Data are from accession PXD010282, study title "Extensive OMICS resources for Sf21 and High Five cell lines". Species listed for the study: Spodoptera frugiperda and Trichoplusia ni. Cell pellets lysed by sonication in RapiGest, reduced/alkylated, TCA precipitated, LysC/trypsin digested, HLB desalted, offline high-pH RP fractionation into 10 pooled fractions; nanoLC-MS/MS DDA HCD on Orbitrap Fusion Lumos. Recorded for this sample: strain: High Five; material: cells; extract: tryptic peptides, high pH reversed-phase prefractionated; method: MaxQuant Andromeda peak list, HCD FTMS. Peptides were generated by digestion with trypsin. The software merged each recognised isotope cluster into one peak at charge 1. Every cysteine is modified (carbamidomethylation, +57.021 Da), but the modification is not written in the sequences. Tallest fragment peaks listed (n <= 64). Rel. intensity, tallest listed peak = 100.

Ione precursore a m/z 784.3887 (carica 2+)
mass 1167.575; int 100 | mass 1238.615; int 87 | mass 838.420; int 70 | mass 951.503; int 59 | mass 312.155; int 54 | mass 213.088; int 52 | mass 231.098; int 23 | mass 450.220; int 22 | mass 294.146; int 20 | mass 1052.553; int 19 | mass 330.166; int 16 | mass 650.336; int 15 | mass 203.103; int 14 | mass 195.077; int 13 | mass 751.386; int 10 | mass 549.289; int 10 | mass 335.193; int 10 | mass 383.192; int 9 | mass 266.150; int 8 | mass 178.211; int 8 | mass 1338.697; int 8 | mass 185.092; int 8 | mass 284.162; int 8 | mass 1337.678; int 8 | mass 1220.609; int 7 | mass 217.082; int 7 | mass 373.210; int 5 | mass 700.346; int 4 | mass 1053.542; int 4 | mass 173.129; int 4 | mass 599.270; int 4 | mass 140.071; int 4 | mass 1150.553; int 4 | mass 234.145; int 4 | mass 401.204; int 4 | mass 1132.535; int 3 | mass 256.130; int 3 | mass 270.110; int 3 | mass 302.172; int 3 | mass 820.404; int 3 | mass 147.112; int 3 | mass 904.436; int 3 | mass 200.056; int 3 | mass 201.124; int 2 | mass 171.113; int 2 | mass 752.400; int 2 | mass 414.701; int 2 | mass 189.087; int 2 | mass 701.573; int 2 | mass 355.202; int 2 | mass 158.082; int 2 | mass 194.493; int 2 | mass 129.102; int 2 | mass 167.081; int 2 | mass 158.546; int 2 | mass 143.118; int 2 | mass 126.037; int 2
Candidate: ETVAN[Deamidated]TISTTVDTSK
Probability: 99%
Modified residues: deamidation on N5 | Molecular formula: C64H110N16O29 | Mass error: +0.2 ppm | Matched intensity: 84% | Backbone bonds with an ion: 13 of 14 | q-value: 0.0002 | Taxon: Trichoplusia ni | Stretches of unproven order: E1-T2
Annotated peaks: y(1)-H2O = 129.102, int VA-CO = 143.118, y(1) = 147.112, int VA = 171.113, int TV-CO = 173.129, int ST = 189.087, int TV = 201.124, a(2) = 203.103, b(2)-H2O = 213.088, int N[Deamidated]T = 217.082, b(2) = 231.098, y(2) = 234.145, a(3) = 302.172, b(3)-H2O = 312.155, b(3) = 330.166, y(3) = 335.193, a(4) = 373.210, b(4)-H2O = 383.192, b(4) = 401.204, y(4) = 450.220, y(5) = 549.289, b(6)-H2O = 599.270, y(6) = 650.336, y(7) = 751.386, y(8)-H2O = 820.404, y(8) = 838.420, y(9) = 951.503, y(10) = 1052.553, y(11)-NH3 = 1150.553, y(11) = 1167.575, y(12)-H2O = 1220.609, y(12) = 1238.615, y(13) = 1337.678